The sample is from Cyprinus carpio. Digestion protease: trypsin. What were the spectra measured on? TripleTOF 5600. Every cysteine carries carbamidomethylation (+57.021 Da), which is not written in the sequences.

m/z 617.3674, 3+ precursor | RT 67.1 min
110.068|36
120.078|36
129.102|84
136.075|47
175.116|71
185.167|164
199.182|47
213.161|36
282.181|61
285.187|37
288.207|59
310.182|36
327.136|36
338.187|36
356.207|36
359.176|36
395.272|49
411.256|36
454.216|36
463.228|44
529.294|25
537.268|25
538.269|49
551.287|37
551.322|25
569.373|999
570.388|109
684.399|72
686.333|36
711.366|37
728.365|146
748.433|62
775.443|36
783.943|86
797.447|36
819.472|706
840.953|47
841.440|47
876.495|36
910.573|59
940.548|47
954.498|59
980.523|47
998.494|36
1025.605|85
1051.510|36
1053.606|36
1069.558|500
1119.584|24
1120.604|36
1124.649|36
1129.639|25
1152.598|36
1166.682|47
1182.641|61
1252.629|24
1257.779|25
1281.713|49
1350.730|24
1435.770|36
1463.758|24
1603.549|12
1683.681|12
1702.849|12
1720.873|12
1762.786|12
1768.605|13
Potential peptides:
1. VIAATNRVDILDPALLR - high
Chemical formula: C82H144N24O24
Calculated monoisotopic mass: 1849.0785 Da
Precursor error: +1.0 ppm
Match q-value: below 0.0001
Observed mass: 1849.080 Da
Order not fixed by the main ion series: V1-I2, T5-R7, P13-L15
Annotated peaks:
- y(1), 175.116
- a(2), 185.167
- b(2), 213.161
- internal PAL, 282.181
- y(5)^2, 285.187
- y(2), 288.207
- y(5), 569.373
- y(6), 684.399
- y(13)^2, 748.433
- y(14)-NH3^2, 775.443
- y(14)^2, 783.943
- y(15)^2, 819.472
- y(8), 910.573
- y(9), 1025.605
- b(10), 1053.606
- y(10), 1124.649
- b(11), 1166.682
- b(12), 1281.713